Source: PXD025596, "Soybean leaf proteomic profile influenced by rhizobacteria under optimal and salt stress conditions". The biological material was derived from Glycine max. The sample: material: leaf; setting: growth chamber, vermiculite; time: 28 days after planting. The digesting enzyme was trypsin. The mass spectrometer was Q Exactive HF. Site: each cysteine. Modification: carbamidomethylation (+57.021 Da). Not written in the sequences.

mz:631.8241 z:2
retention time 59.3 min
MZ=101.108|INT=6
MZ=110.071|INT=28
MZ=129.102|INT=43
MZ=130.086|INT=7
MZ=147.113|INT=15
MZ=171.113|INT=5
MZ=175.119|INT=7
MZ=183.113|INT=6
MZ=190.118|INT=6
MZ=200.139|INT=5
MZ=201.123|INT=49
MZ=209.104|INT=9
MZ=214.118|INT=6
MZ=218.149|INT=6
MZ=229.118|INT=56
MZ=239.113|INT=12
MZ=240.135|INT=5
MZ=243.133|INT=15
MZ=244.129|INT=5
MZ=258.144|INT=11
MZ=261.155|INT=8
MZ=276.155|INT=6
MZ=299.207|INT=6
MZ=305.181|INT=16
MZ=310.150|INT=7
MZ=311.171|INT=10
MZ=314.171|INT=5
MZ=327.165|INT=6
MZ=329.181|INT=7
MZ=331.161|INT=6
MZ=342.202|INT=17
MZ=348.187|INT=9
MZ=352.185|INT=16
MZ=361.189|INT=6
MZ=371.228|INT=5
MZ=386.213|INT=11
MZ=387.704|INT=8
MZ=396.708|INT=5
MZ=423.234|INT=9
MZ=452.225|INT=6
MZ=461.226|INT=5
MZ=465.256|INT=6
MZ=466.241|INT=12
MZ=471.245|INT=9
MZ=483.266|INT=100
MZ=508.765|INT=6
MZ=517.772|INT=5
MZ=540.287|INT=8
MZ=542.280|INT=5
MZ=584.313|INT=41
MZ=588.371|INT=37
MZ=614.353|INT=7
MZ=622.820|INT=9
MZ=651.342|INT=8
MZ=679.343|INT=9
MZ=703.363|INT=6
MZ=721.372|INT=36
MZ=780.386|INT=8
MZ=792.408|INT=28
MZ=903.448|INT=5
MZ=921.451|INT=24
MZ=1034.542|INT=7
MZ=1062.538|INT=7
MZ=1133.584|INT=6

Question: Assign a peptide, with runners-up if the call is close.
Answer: DLLEAHTPPGGR [0.90]

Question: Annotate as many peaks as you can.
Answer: Imm-H (110.071) | y_1+ (175.119) | a_2+ (201.123) | internal AH (209.104) | b_2+ (229.118) | internal HT (239.113) | internal LE (243.133) | internal AHT (310.150) | internal LEA (314.171) | b_3+ (342.202) | y_7-H2O++ (352.185) | y_7++ (361.189) | y_4+ (386.213) | y_8-H2O++ (387.704) | y_8++ (396.708) | y_9-H2O++ (452.225) | y_9++ (461.226) | y_5-NH3+ (466.241) | b_4+ (471.245) | y_5+ (483.266) | y_10-H2O++ (508.765) | y_10++ (517.772) | b_5+ (542.280) | y_6+ (584.313) | parent-H2O++ (622.820) | a_6+ (651.342) | b_6+ (679.343) | y_7-H2O+ (703.363) | y_7+ (721.372) | b_7+ (780.386) | y_8+ (792.408) | y_9-H2O+ (903.448) | y_9+ (921.451) | y_10+ (1034.542)

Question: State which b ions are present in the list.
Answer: b2, b3, b4, b5, b6 and b7.

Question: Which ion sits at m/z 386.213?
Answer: m/z 386.213 is due to y_4+, that is, the last 4 residues (PGGR), charge 1+.

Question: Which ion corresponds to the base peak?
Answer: The ion y_5+ gives the peak at m/z 483.266; it corresponds to the last 5 residues (PPGGR), charge 1+.